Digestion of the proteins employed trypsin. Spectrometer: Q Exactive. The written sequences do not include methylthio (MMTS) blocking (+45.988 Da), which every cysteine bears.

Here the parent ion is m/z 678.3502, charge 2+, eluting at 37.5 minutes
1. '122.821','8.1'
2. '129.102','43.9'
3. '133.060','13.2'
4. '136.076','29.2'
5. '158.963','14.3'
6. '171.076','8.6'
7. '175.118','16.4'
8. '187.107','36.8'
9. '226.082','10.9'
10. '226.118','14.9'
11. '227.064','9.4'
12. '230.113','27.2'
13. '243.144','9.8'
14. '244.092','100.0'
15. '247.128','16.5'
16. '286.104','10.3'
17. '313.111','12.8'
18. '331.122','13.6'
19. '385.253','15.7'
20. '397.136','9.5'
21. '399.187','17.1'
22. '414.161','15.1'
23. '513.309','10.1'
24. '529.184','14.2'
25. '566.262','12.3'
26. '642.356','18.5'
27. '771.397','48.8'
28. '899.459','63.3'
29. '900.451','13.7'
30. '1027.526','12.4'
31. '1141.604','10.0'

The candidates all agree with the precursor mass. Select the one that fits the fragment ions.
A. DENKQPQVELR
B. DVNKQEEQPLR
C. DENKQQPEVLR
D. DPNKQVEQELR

Option: B; peptide: DVNKQEEQPLR.

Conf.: very strong
Fragment assignments: 175.118: y1; 187.107: a2; 385.253: y3; 513.309: y4; 642.356: y5; 771.397: y6; 899.459: y7; 1141.604: y9